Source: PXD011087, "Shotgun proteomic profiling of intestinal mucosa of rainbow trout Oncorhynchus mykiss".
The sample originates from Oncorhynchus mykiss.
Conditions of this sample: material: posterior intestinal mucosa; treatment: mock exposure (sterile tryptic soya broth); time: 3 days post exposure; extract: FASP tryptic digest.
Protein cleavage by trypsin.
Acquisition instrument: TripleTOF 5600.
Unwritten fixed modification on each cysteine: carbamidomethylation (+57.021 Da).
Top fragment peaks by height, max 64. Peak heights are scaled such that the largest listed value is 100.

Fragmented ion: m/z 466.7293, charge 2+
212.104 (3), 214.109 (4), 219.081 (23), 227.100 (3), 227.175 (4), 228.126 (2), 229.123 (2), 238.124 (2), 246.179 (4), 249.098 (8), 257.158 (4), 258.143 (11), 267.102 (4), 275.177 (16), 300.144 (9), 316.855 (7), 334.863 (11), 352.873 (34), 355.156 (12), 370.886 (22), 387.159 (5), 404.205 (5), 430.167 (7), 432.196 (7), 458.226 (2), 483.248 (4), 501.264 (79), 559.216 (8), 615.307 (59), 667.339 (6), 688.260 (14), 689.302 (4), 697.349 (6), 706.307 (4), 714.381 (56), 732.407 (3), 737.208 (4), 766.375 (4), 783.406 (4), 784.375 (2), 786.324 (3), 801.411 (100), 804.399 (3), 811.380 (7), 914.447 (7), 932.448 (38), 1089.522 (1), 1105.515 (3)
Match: MSVNPEQK (0.99)
Modified residues: none; Formula: C38H65N11O14S; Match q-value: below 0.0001; Measured neutral mass: 931.444 Da; Order taken from the database: P5-K8
Peak labels: 801.411 -> y7, 501.264 -> y4, 615.307 -> y5, 714.381 -> y6, 932.448 -> parent, 219.081 -> b2, 258.143 -> y2-NH3, 300.144 -> b3-H2O, 432.196 -> b4, 697.349 -> y6-NH3, 483.248 -> y4-H2O, 783.406 -> y7-H2O, 212.104 -> int(NP), 784.375 -> y7-NH3